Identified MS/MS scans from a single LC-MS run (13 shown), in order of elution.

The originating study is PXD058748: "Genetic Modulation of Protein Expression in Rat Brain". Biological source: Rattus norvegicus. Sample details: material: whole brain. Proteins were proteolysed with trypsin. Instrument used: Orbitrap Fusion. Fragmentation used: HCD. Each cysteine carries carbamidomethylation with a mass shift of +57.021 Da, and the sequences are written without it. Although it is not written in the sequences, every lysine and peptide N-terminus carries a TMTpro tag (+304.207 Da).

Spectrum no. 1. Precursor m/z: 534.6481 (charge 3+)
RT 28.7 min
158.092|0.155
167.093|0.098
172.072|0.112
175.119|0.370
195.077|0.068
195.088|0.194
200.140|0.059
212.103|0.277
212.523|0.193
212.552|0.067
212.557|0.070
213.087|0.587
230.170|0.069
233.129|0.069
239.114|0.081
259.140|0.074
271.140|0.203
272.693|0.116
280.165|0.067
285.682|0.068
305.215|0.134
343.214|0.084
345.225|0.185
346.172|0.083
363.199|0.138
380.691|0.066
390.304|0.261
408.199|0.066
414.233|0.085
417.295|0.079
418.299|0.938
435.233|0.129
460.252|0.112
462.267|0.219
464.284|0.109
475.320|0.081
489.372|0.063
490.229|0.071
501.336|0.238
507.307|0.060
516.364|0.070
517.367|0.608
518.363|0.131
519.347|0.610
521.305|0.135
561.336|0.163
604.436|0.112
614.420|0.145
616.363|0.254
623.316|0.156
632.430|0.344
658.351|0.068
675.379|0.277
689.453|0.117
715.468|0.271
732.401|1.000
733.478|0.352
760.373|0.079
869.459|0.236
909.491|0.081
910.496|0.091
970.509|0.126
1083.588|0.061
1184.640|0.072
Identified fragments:
175.119 y(1) +R
869.459 y(9)
435.233 y(9)++
970.509 y(10) +T
1083.588 y(11) +L
1184.640 y(12) +T
418.299 b(1) +L
519.347 b(2) +T
632.430 b(3) +L
733.478 b(4) +T
158.092 y(1)-NH3
501.336 b(2)-H2O
614.420 b(3)-H2O
715.468 b(4)-H2O
390.304 a(1)
604.436 a(3)
305.215 intact tag
Ranked matches: {"LTLTALDGGSPPR": 0.90}
Calculated mass: 1600.9109 Da
Cleavages seen: 5 of 12

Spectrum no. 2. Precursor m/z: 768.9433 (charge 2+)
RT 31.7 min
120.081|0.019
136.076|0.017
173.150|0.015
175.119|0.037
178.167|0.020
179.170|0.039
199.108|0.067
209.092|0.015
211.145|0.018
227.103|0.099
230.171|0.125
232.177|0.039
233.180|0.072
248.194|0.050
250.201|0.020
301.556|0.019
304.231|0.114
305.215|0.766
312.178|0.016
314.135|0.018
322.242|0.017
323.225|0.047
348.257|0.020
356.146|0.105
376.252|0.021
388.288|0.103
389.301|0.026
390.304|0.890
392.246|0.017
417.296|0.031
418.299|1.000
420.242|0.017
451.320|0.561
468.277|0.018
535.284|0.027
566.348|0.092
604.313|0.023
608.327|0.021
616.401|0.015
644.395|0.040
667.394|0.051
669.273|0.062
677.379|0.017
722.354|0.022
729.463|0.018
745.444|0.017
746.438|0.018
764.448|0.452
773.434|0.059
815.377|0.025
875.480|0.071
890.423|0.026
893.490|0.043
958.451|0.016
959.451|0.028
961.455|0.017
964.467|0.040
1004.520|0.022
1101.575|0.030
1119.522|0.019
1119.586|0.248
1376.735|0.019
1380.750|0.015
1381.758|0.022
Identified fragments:
451.320 y(1) +K
566.348 y(2) +D
667.394 y(3) +T
764.448 y(4) +P
893.490 y(5) +E
1119.586 y(7) +PE
418.299 b(1) +I
644.395 b(3) +PE
773.434 b(4) +E
746.438 y(4)-H2O
875.480 y(5)-H2O
1004.520 y(6)-H2O
1101.575 y(7)-H2O
390.304 a(1)
616.401 a(3)
745.444 a(4)
199.108 int(PT)
209.092 int(PE-H2O)
227.103 int(PE)
314.135 int(PTD)
356.146 int(PEE)
669.273 int(PEEPTD)
305.215 intact tag
Ranked matches: {"IPEEPTDK": 0.99}
Calculated mass: 1535.8692 Da
Cleavages seen: 6 of 7
Protein: Muscular LMNA-interacting protein (Mlip, A0A096MK47)

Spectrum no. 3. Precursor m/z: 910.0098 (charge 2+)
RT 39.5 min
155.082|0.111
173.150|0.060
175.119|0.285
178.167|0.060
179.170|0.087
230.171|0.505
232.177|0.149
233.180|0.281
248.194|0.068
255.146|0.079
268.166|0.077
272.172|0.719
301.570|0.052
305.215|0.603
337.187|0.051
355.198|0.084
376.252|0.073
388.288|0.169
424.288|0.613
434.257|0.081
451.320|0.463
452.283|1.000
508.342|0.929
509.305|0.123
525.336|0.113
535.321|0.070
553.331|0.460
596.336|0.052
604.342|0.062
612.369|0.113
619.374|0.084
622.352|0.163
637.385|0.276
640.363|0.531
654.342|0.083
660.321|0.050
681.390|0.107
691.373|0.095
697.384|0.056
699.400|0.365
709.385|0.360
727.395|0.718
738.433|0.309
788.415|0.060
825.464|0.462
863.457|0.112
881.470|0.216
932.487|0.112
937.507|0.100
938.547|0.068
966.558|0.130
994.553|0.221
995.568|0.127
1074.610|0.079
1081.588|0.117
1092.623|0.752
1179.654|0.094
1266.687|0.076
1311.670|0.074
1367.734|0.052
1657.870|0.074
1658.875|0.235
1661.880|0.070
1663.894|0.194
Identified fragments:
451.320 y(1) +K
508.342 y(2) +G
637.385 y(3) +E
738.433 y(4) +T
825.464 y(5) +S
938.547 y(6) +L
995.568 y(7) +G
1092.623 y(8) +P
1179.654 y(9) +S
1266.687 y(10) +S
1367.734 y(11) +T
452.283 b(1) +F
553.331 b(2) +T
640.363 b(3) +S
727.395 b(4) +S
881.470 b(6) +PG
994.553 b(7) +L
1081.588 b(8) +S
1311.670 b(10) +TE
619.374 y(3)-H2O
1074.610 y(8)-H2O
535.321 b(2)-H2O
622.352 b(3)-H2O
709.385 b(4)-H2O
863.457 b(6)-H2O
424.288 a(1)
525.336 a(2)
612.369 a(3)
699.400 a(4)
966.558 a(7)
155.082 int(PG)
268.166 int(PGL)
355.198 int(SPGL)
305.215 intact tag
Ranked matches: {"FTSSPGLSTEGK": 0.99}
Calculated mass: 1818.0020 Da
Cleavages seen: 11 of 11
Protein: Calcium/calmodulin dependent serine protein kinase (Cask, A0A8I6GLU3)

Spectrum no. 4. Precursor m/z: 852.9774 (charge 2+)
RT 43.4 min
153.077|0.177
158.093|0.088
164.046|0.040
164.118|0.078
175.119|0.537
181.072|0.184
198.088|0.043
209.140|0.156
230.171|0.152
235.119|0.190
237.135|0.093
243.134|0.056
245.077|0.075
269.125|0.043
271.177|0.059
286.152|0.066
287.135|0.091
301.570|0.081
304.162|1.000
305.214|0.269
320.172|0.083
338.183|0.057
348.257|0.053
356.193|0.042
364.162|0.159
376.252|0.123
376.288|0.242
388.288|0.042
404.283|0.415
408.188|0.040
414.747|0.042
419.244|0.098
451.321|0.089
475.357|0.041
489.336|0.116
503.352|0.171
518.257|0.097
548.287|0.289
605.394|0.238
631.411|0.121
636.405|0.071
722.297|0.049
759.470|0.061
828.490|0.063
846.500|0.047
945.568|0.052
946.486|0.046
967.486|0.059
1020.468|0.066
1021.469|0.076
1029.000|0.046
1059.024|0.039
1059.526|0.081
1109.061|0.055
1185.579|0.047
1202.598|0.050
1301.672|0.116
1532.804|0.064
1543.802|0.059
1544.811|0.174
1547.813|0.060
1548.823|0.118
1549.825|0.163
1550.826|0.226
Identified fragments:
175.119 y(1) +R
304.162 y(2) +E
518.257 y(4) +VD
946.486 y(8)
1202.598 y(10) +QQ
1301.672 y(11) +V
404.283 b(1) +V
503.352 b(2) +V
631.411 b(3) +Q
759.470 b(4) +Q
846.500 b(5) +S
945.568 b(6) +V
158.093 y(1)-NH3
286.152 y(2)-H2O
287.135 y(2)-NH3
1185.579 y(10)-NH3
828.490 b(5)-H2O
376.288 a(1)
475.357 a(2)
243.134 int(LE)
245.077 int(DE)
356.193 int(VQQ)
305.214 intact tag
Ranked matches: {"VVQQSVLEVDER": 0.99}
Calculated mass: 1703.9379 Da
Cleavages seen: 9 of 11
Protein: Protein Z-dependent protease inhibitor (Serpina10, Q62975)

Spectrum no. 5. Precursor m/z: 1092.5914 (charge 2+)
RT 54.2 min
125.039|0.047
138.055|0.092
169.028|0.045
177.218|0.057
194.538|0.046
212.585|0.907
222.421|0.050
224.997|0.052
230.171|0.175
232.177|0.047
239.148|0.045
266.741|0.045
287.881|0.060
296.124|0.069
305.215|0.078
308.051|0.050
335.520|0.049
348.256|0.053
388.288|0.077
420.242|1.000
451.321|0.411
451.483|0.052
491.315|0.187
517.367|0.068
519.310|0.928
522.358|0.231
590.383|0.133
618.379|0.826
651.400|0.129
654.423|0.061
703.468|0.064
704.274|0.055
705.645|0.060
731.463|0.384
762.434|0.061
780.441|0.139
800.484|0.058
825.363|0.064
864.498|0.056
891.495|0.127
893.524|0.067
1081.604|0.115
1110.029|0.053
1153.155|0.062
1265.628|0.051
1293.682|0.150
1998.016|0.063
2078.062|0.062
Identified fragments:
451.321 y(1) +K
522.358 y(2) +A
651.400 y(3) +E
780.441 y(4) +E
893.524 y(5) +L
1081.604 y(7) +TS
1293.682 y(9) +PD
420.242 b(1) +D
519.310 b(2) +V
618.379 b(3) +V
731.463 b(4) +I
891.495 b(5) +C
762.434 y(4)-H2O
491.315 a(2)
590.383 a(3)
703.468 a(4)
305.215 intact tag
Ranked matches: {"DVVICPDTSLEEAK": 0.99}
Calculated mass: 2183.1641 Da
Cleavages seen: 11 of 13
Protein: Parkinson disease protein 7 homolog (Park7, O88767)

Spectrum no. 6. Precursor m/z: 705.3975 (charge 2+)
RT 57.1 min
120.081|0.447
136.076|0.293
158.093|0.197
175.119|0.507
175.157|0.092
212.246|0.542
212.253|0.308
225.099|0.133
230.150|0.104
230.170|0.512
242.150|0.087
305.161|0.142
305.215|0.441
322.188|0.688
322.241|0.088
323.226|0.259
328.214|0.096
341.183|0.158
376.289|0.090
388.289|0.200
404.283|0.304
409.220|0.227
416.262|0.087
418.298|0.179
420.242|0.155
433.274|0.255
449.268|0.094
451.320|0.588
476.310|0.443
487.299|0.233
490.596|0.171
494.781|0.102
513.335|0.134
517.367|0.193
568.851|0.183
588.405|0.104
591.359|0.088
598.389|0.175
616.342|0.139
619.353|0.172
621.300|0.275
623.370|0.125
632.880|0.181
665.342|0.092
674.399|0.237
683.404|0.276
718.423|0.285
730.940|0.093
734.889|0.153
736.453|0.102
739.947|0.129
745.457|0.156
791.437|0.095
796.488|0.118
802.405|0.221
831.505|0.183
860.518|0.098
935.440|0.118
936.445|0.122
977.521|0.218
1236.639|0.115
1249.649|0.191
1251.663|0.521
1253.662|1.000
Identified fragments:
175.119 y(1) +R
322.188 y(2) +F
791.437 y(6)
977.521 y(7) +W
433.274 b(1) +Q
619.353 b(2) +W
718.423 b(3) +V
831.505 b(4) +I
158.093 y(1)-NH3
305.161 y(2)-NH3
591.359 a(2)
120.081 immonium F
305.215 intact tag
Ranked matches: {"QWVIQEFR": 0.99}
Calculated mass: 1408.7788 Da
Cleavages seen: 6 of 7
Protein: Protein farnesyltransferase/geranylgeranyltransferase type-1 subunit alpha (Fnta, Q04631)

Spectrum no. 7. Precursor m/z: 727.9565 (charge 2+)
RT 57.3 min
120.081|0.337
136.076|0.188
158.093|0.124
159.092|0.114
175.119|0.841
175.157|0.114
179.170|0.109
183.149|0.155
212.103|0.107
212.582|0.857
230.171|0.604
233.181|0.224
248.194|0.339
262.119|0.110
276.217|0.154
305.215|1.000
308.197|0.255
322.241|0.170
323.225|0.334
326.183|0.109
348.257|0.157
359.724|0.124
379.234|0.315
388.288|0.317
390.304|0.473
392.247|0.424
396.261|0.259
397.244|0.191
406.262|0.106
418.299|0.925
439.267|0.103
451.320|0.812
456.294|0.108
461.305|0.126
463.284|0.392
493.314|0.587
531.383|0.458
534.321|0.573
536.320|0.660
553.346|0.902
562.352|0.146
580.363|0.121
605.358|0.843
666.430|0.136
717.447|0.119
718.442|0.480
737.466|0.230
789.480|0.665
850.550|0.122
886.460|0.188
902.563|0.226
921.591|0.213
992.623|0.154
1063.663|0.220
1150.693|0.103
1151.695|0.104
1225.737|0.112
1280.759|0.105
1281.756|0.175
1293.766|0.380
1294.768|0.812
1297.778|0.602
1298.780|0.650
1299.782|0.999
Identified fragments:
175.119 y(1) +R
456.294 y(4) +PIA
553.346 y(5) +P
666.430 y(6) +L
737.466 y(7) +A
850.550 y(8) +I
921.591 y(9) +A
992.623 y(10) +A
1063.663 y(11) +A
392.247 b(1) +S
463.284 b(2) +A
534.321 b(3) +A
605.358 b(4) +A
718.442 b(5) +I
789.480 b(6) +A
902.563 b(7) +L
158.093 y(1)-NH3
439.267 y(4)-NH3
536.320 y(5)-NH3
308.197 int(LPP)
379.234 int(ALPP)
305.215 intact tag
Ranked matches: {"SAAAIALPPIAR": 0.99}
Calculated mass: 1453.8941 Da
Cleavages seen: 9 of 11
Protein: Lipopolysaccharide-responsive and beige-like anchor protein (Lrba, A0A0G2JYR4)

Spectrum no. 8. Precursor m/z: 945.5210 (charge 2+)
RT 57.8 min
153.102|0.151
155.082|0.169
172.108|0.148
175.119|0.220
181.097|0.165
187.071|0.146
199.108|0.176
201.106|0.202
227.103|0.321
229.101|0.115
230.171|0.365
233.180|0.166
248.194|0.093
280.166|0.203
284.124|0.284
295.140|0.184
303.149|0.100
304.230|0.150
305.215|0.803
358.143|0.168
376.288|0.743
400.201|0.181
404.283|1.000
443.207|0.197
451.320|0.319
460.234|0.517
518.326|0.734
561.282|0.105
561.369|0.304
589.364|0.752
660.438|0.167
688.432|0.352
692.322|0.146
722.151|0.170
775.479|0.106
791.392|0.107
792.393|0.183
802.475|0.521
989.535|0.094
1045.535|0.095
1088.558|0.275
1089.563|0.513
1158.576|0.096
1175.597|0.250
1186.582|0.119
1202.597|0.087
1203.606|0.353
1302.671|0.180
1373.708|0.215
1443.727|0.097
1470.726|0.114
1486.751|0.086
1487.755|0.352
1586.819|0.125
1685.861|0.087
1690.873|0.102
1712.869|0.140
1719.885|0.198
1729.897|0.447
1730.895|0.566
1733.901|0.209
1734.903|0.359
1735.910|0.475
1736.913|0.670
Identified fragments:
175.119 y(1) +R
460.234 y(4) +PMG
561.282 y(5) +T
692.322 y(6) +M
791.392 y(7) +V
1088.558 y(10) +PTV
1202.597 y(11) +N
1486.751 y(14) +NAV
404.283 b(1) +V
518.326 b(2) +N
589.364 b(3) +A
688.432 b(4) +V
802.475 b(5) +N
443.207 y(4)-NH3
376.288 a(1)
561.369 a(3)
660.438 a(4)
305.215 intact tag
Ranked matches: {"VNAVNPTVVMTPMGR": 0.99}
Calculated mass: 1889.0188 Da
Cleavages seen: 10 of 14
Protein: L-xylulose reductase (Dcxr, Q920P0)

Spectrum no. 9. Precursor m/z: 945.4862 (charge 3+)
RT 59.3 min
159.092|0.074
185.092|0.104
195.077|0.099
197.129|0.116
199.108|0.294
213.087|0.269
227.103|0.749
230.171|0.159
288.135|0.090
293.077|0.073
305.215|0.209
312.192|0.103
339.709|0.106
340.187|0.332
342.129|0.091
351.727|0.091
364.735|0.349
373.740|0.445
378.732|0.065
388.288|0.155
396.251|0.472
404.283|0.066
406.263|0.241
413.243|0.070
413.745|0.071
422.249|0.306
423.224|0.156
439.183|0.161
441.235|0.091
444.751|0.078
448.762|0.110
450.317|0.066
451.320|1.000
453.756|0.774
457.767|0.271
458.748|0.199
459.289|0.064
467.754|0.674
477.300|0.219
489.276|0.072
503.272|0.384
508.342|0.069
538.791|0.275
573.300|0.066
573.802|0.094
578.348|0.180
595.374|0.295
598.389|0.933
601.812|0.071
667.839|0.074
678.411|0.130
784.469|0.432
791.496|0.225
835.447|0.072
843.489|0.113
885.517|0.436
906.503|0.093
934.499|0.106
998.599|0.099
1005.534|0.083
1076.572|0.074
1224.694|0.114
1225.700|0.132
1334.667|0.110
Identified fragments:
451.320 y(1) +K
598.389 y(2) +F
784.469 y(3) +W
885.517 y(4) +T
998.599 y(5) +I
1224.694 y(7) +PE
406.263 b(1) +T
477.300 b(2) +A
578.348 b(3) +T
459.289 b(2)-H2O
934.499 b(6)-CH4SO
1005.534 b(7)-CH4SO
1076.572 b(8)-CH4SO
1334.667 b(11)-CH4SO
340.187 int(PEI)
342.129 int(DPE)
439.183 int(PDPE)
441.235 int(PEIT)
159.092 immonium W
305.215 intact tag
1225.700 y(7) iso1
Ranked matches: {"TATM(ox)LCAASGNPDPEITWFK": 0.90}
Calculated mass: 2833.4276 Da
Cleavages seen: 9 of 19

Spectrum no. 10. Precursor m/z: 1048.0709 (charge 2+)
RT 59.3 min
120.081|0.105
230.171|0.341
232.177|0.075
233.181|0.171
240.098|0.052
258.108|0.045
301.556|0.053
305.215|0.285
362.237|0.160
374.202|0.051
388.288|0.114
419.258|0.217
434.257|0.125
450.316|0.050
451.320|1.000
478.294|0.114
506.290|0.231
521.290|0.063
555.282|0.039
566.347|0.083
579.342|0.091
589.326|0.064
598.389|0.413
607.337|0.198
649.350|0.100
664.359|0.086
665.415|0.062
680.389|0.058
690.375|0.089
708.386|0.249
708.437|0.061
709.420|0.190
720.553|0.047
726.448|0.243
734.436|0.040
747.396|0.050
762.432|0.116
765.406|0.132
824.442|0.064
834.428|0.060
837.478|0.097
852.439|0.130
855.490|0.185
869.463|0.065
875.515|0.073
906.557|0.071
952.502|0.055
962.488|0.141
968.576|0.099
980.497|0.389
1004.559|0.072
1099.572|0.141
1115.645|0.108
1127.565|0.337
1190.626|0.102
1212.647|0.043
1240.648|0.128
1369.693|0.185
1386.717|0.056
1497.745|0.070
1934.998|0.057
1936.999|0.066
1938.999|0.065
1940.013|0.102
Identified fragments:
451.320 y(1) +K
598.389 y(2) +F
726.448 y(3) +Q
855.490 y(4) +E
968.576 y(5) +L
1115.645 y(6) +F
362.237 b(1) +G
419.258 b(2) +G
506.290 b(3) +S
607.337 b(4) +T
708.386 b(5) +T
765.406 b(6) +G
852.439 b(7) +S
980.497 b(8) +Q
1127.565 b(9) +F
1240.648 b(10) +L
1369.693 b(11) +E
1497.745 b(12) +Q
708.437 y(3)-H2O
709.420 y(3)-NH3
837.478 y(4)-H2O
589.326 b(4)-H2O
690.375 b(5)-H2O
747.396 b(6)-H2O
834.428 b(7)-H2O
962.488 b(8)-H2O
478.294 a(3)
579.342 a(4)
680.389 a(5)
824.442 a(7)
952.502 a(8)
1099.572 a(9)
240.098 int(EQ-H2O)
258.108 int(EQ)
120.081 immonium F
305.215 intact tag
Ranked matches: {"GGSTTGSQFLEQFK": 0.99}
Calculated mass: 2094.1243 Da
Cleavages seen: 13 of 13

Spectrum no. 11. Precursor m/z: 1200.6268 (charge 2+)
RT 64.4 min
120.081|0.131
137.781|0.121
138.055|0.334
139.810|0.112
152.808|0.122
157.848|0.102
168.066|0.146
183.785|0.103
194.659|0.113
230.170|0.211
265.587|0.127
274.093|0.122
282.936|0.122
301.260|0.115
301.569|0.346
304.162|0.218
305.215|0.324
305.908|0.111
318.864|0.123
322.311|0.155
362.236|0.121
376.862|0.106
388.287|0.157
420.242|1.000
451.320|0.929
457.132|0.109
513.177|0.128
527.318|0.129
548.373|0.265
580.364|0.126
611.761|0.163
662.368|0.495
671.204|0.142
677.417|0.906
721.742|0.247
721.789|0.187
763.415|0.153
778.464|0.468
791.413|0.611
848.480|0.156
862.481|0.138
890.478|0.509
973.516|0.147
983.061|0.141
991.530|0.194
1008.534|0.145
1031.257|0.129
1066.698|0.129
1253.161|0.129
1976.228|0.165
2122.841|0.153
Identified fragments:
451.320 y(1) +K
580.364 y(2) +E
677.417 y(3) +P
778.464 y(4) +T
420.242 b(1) +D
662.368 b(3) +LE
791.413 b(4) +E
890.478 b(5) +V
991.530 b(6) +T
973.516 b(6)-H2O
763.415 a(4)
862.481 a(5)
305.215 intact tag
Ranked matches: {"DLEEVTM(ox)QLQDTPEK": 0.99}
Calculated mass: 2399.2387 Da
Cleavages seen: 9 of 14
Protein: Gamma-aminobutyric acid type B receptor subunit 2 (Gabbr2, O88871)

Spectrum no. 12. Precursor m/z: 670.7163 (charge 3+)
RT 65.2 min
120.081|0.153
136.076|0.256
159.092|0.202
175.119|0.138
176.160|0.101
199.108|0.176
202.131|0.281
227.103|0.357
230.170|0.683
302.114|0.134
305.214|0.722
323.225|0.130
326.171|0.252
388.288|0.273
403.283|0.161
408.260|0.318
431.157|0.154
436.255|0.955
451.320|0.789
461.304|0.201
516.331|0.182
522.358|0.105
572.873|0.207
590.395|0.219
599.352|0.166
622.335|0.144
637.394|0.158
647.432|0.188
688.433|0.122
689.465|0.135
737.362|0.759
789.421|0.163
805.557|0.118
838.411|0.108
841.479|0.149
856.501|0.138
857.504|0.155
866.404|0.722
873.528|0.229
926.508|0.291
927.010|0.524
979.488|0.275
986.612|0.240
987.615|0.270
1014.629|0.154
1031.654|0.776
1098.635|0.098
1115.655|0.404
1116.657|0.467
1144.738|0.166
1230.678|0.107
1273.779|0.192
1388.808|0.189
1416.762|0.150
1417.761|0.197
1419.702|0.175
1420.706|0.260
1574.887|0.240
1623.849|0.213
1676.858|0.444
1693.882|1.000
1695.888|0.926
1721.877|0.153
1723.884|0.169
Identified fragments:
451.320 y(1) +K
805.557 y(4) +VVR
403.283 y(4)++
1031.654 y(6) +PE
516.331 y(6)++
1144.738 y(7) +L
572.873 y(7)++
1273.779 y(8) +E
637.394 y(8)++
1388.808 y(9) +D
1574.887 y(10) +W
436.255 b(1) +M
622.335 b(2) +W
737.362 b(3) +D
866.404 b(4) +E
979.488 b(5) +L
590.395 y(2)-NH3
689.465 y(3)-NH3
1014.629 y(6)-NH3
408.260 a(1)
838.411 a(4)
326.171 int(PEV)
431.157 int(WDE)
159.092 immonium W
305.214 intact tag
Ranked matches: {"MWDELPEVVRK": 0.99}
Calculated mass: 2009.1265 Da
Cleavages seen: 7 of 10
Protein: D-beta-hydroxybutyrate dehydrogenase, mitochondrial (Bdh1, P29147)

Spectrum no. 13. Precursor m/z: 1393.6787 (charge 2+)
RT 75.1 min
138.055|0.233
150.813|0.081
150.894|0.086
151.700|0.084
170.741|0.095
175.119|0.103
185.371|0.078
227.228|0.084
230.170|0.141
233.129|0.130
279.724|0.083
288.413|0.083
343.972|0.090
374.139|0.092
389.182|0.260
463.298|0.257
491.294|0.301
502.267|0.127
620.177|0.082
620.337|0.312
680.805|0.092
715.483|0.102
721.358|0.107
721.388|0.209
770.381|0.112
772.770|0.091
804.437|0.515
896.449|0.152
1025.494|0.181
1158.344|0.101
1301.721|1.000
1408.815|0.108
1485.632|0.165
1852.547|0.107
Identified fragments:
175.119 y(1) +R
804.437 y(6)
1301.721 y(11)
491.294 b(1) +W
620.337 b(2) +E
896.449 b(4) +FE
1025.494 b(5) +E
1485.632 b(9)
463.298 a(1)
389.182 int(PYQ)
502.267 int(IPYQ)
Ranked matches: {"WEFEESEEDPVTSIPYQLQR": 0.90}
Calculated mass: 2785.3407 Da
Cleavages seen: 7 of 19